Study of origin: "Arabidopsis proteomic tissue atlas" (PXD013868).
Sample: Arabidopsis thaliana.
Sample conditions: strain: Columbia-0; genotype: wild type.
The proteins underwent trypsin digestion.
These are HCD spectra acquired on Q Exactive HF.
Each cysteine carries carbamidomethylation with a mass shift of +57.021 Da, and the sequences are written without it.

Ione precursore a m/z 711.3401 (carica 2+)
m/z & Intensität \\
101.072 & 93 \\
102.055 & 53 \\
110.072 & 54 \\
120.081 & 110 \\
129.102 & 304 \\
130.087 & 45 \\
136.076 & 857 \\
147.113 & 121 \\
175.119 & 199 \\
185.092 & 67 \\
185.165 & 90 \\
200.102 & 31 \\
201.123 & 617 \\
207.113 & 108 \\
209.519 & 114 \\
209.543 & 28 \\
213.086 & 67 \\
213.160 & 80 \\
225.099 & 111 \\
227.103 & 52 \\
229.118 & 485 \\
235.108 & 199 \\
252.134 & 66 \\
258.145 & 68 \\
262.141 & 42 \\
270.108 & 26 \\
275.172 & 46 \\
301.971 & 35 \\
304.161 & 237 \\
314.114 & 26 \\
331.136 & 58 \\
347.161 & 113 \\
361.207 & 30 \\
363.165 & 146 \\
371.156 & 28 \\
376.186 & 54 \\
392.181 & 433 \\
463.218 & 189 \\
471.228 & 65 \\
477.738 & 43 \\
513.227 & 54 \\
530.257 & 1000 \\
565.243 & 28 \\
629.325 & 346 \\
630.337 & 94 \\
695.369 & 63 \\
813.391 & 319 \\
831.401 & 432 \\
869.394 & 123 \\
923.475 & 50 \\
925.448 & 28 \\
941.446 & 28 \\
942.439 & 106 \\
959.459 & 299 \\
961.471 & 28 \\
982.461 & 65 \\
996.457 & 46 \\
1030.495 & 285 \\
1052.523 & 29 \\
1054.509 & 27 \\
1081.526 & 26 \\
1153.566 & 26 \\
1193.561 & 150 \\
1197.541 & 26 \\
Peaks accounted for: 175.119 [y1 +R] | 304.161 [y2 +E] | 530.257 [y4 +PE] | 629.325 [y5 +V] | 831.401 [y6 +W[+15.9949]] | 959.459 [y7 +Q] | 1030.495 [y8 +A] | 1193.561 [y9 +Y] | 229.118 [b2 +DI] | 392.181 [b3 +Y] | 463.218 [b4 +A] | 513.227 [y4-NH3] | 813.391 [y6-H2O] | 941.446 [y7-H2O] | 942.439 [y7-NH3] | 471.228 [y7-H2O 2+] | 201.123 [a2] | 200.102 [int AQ] | 207.113 [int YA-CO] | 227.103 [int PE] | 235.108 [int YA] | 363.165 [int YAQ] | 565.243 [int YAQW[+15.9949]] | 101.072 [imm. Q] | 102.055 [imm. E] | 136.076 [imm. Y]
Possible sequences:
- DIYAQW[+15.9949]VPEER: 0.90
Mods: oxidation on W6 | Elemental formula: C64H92N16O21 | Monoisotopic mass: 1420.6623 Da | Bond coverage: 8 of 10 | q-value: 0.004 | Protein: UDP-glucose 6-dehydrogenase 3 (UGD3, Q9LF33) | Location: 193-203 | Precursor neutral mass: 1420.666 Da | Order taken from the database: D1-I2, P8-E9